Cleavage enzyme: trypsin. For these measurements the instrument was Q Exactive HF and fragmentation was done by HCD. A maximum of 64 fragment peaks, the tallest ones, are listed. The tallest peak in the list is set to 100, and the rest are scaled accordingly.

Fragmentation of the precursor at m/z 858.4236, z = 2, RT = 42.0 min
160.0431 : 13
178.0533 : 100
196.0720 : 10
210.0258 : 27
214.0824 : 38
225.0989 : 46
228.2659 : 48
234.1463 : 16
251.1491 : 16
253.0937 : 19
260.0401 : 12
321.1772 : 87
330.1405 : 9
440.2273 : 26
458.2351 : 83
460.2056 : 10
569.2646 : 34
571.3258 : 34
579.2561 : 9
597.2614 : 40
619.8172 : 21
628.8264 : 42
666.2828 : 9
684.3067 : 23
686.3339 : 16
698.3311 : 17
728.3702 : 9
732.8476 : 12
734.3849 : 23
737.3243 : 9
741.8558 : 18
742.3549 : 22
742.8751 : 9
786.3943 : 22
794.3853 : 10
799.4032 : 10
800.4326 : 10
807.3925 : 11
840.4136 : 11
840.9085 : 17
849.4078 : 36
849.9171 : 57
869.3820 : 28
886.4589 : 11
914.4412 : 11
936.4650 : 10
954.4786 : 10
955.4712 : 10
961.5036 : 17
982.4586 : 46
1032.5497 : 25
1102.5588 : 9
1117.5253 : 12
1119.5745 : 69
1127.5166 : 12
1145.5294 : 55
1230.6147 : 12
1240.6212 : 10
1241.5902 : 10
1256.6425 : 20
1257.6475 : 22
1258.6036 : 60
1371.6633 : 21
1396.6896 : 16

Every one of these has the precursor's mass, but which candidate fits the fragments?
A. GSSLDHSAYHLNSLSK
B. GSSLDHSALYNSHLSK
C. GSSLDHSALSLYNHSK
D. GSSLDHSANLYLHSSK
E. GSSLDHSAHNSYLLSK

Choose D, GSSLDHSANLYLHSSK. For the b and y ions, the match counts are 14 for A, 16 for B, 14 for C, 23 for D and 14 for E.

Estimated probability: 0.99
Fragment annotation: 234.1463 y2, 321.1772 y3, 458.2351 y4, 571.3258 y5, 734.3849 y6, 961.5036 y8, 1032.5497 y9, 1119.5745 y10, 1256.6425 y11, 628.8264 y11++, 1371.6633 y12, 686.3339 y12++, 742.8751 y13++, 786.3943 y14++, 460.2056 b5, 597.2614 b6, 684.3067 b7, 869.3820 b9, 982.4586 b10, 1145.5294 b11, 1258.6036 b12, 698.3311 b13++, 741.8558 b14++, 440.2273 y4-H2O, 1102.5588 y10-NH3, 619.8172 y11-H2O++, 214.0824 b3-H2O, 579.2561 b6-H2O, 666.2828 b7-H2O, 737.3243 b8-H2O, 1127.5166 b11-H2O, 1241.5902 b12-NH3, 732.8476 b14-H2O++, 569.2646 a6, 1117.5253 a11, 1230.6147 a12, 849.4078 precursor-H2O++, 849.9171 precursor-NH3++, 225.0989 int(HS), 251.1491 int(LH), 253.0937 int(DH), 742.3549 b14++ M+1, 1257.6475 y11 M+1